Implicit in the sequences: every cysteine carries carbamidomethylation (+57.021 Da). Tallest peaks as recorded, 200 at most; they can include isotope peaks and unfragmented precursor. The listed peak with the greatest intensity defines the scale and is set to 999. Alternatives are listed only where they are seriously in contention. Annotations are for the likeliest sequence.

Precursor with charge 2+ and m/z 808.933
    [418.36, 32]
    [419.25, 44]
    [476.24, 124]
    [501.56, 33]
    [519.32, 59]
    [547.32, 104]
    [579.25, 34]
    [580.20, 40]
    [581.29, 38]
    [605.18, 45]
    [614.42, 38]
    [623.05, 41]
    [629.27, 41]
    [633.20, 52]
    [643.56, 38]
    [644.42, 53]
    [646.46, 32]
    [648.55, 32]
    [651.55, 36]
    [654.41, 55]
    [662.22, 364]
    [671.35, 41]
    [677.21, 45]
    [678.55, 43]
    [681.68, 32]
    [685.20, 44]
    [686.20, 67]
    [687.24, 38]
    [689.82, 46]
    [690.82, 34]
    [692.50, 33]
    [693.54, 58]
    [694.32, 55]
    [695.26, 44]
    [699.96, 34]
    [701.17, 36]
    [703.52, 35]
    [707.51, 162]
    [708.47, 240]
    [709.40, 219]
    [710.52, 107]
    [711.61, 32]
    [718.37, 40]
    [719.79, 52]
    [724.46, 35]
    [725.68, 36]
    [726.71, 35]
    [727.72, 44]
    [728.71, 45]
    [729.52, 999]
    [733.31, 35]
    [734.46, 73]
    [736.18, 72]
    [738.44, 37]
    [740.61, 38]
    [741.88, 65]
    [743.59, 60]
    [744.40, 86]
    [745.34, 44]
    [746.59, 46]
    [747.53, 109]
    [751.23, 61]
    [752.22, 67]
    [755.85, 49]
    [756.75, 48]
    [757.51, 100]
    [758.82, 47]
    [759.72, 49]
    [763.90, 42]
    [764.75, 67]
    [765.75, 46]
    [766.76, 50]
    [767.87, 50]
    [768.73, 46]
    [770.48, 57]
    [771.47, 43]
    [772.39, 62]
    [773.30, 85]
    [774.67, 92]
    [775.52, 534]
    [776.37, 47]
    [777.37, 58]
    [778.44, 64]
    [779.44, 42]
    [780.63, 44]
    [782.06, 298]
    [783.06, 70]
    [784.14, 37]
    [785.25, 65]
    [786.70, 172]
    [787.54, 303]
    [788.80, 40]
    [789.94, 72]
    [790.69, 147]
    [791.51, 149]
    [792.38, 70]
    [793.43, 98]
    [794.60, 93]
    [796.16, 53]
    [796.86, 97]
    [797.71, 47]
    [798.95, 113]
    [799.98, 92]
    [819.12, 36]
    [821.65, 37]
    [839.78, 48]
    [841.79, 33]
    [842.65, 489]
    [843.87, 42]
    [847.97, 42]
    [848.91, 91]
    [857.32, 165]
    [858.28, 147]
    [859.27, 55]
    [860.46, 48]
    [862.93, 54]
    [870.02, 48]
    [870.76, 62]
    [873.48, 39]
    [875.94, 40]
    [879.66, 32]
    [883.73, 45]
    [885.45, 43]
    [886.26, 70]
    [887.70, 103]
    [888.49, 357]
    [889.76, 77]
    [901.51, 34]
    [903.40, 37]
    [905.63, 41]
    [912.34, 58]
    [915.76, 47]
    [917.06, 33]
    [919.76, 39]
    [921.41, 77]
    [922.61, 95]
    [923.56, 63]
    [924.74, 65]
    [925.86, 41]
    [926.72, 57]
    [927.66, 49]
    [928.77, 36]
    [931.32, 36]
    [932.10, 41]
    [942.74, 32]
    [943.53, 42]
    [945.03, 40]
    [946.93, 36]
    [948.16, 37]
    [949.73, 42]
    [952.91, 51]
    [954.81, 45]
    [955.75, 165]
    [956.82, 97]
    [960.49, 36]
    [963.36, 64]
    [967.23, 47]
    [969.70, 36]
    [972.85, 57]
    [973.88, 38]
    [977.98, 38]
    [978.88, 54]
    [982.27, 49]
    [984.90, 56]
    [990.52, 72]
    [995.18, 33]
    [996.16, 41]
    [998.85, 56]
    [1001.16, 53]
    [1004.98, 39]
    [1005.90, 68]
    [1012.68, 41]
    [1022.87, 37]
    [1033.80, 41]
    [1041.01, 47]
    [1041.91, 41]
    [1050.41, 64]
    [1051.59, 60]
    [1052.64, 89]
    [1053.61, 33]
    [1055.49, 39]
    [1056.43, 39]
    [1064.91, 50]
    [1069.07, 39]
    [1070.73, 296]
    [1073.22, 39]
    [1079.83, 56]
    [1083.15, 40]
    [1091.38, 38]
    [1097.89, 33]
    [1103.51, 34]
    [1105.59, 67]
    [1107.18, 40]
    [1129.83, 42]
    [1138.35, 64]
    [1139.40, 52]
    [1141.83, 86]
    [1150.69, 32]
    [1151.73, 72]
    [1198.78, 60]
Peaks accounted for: 418.36 y4, 419.25 b4, 476.24 b5, 547.32 b6, 662.22 b7, 729.52 y7, 775.52 b8, 776.37 b8 isotope, 842.65 y8, 888.49 b9, 955.75 y9, 956.82 y9 isotope, 1070.73 y10, 1141.83 y11, 1198.78 y12
Candidates, best first:
1) [+26.0157]-YGDGGADLLPLTGLTK, 85%
2) none of these, 15%
Modifications: an acetaldehyde adduct on the N-terminus
Monoisotopic mass: 1615.8457 Da
Explained intensity: 26%
Backbone bonds with an ion: 7 of 15
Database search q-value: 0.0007
From protein: NH(3)-dependent NAD(+) synthetase (nadE, P08164)
Neutral mass: 1615.851 Da
Order not shown by the fragments: Y1-G4, P10-T12, G13-K16

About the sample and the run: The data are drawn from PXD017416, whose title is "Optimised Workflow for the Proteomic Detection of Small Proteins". Sample: Bacillus subtilis subsp. subtilis str. 168. Recorded for this sample: strain: 168 trp+; material: cells (intracellular proteins); extract: Lys-C digest; method: LTQ Orbitrap Elite, CID. Fragmentation technique: CID. Fragment m/z values are accurate only to about 0.5.